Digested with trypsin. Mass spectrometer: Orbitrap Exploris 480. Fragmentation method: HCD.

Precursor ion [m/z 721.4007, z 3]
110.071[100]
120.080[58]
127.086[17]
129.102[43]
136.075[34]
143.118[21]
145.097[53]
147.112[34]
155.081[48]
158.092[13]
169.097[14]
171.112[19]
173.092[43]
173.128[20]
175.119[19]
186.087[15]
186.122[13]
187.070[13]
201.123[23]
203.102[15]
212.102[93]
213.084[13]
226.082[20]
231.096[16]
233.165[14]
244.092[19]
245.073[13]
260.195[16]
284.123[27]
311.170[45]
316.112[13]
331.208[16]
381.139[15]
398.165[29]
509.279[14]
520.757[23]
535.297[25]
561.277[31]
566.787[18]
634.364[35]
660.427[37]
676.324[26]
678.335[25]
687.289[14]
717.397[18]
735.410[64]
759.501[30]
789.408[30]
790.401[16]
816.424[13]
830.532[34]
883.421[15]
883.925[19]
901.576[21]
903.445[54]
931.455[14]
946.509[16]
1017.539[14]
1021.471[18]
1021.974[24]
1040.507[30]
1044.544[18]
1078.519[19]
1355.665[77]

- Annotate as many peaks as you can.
  110.071: imm(H)
129.102: y1-H2O
147.112: y1
158.092: a3
186.087: b3
260.195: y2
316.112: internal ADE
398.165: internal PNAD
509.279: b11++
535.297: b6
566.787: b12++
634.364: b7
660.427: y6
717.397: b8-H2O
735.410: b8
759.501: y7
830.532: y8
901.576: y9
946.509: b10
1017.539: b11

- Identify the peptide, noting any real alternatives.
  AGGLHVVTPNADEAAVVTSIIK
Match confidence: 99%

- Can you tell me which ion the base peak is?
  Peak m/z 110.071 -> imm(H): the immonium ion of histidine.

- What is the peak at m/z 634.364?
  m/z 634.364, ion b7, the first 7 residues (AGGLHVV), charge 1+.